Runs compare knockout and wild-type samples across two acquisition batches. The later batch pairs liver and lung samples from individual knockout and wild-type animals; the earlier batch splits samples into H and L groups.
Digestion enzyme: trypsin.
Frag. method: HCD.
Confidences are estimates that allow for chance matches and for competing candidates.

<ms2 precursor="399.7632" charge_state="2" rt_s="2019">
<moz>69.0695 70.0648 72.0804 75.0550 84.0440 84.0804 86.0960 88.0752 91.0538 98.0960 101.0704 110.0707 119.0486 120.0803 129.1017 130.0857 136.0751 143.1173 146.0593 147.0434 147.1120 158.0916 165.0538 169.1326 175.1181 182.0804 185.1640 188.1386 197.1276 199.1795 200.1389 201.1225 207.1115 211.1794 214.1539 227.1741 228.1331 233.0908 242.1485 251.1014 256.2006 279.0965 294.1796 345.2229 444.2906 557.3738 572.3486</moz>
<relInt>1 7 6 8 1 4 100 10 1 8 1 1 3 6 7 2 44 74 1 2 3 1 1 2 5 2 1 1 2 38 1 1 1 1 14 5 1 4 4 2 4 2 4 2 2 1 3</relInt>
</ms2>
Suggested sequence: (cam)-IAIVLGR
Estimated confidence: very low, 15%
Alternatives: (cam)-LALVLGR (very low, 15%)
Mass alone cannot separate the I and L versions.
Fragment assignments (best match):
y1 +R 175.12
y3 +LG 345.22
y4 +V 444.29
y5 +I 557.37
b2 +(cam)-IA 242.15
y1-NH3 158.09
a1 143.12
a2 214.15
imm(V) 72.08
imm(L/I) 86.10